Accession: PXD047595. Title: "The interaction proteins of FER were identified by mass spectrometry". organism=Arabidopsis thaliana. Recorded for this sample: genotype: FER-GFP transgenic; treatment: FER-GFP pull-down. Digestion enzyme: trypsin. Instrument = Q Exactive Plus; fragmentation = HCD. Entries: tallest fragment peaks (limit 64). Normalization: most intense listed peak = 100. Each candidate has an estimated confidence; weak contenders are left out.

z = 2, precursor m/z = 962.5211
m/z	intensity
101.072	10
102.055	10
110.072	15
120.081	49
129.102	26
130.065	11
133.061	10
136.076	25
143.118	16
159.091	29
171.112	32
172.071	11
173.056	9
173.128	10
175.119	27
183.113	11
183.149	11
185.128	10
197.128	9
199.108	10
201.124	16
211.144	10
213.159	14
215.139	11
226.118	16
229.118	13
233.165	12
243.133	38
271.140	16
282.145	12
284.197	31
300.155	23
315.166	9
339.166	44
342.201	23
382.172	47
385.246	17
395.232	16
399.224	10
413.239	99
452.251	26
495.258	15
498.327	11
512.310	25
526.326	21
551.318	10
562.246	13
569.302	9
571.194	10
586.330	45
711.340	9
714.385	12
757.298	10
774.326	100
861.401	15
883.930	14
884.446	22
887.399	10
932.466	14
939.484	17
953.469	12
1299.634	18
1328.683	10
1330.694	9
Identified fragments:
562.246	y5
774.326	y7
1299.634	y12
171.112	b2
284.197	b3
413.239	b4
512.310	b5
129.102	y1-H2O
315.166	y3-H2O
757.298	y7-NH3
395.232	b4-H2O
143.118	a2
385.246	a4
282.145	int PTT-H2O
300.155	int PTT
342.201	int VIE
526.326	int PTTLI
102.055	immonium E
Leading candidate: AVIEVLPTTLIPDDNEGK (confidence 90%)
Chemical formula: C85H142N20O30 | Backbone bonds with an ion: 7 of 17 | Taxon: Arabidopsis thaliana | Precursor neutral mass: 1923.028 Da | Stretches of unproven order: A1-V2, P7-I11, P12-D13, D14-K18